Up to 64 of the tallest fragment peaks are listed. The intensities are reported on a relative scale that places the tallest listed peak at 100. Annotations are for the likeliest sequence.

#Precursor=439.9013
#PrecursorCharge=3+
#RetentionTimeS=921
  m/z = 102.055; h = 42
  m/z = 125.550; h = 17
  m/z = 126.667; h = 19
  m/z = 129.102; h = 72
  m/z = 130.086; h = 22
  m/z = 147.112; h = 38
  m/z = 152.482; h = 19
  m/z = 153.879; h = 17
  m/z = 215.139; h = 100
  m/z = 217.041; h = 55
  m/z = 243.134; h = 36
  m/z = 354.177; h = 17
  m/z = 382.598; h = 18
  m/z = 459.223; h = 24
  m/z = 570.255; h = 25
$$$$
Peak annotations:
* 147.112 = y1 +K
* 243.134 = b2 +LE
* 129.102 = y1-H2O
* 130.086 = y1-NH3
* 215.139 = a2
* 459.223 = int(ESNK)
* 102.055 = Imm-E
Interpretation: LEEIESNKEVK - 60%

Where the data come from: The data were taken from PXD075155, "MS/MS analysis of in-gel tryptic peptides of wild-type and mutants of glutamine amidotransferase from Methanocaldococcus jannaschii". The sample material stems from Methanocaldococcus jannaschii. The sample: material: purified recombinant glutamine amidotransferase, in-gel tryptic peptides; genotype: D110N substitution. Protein cleavage by trypsin. Acquisition instrument: Q Exactive HF.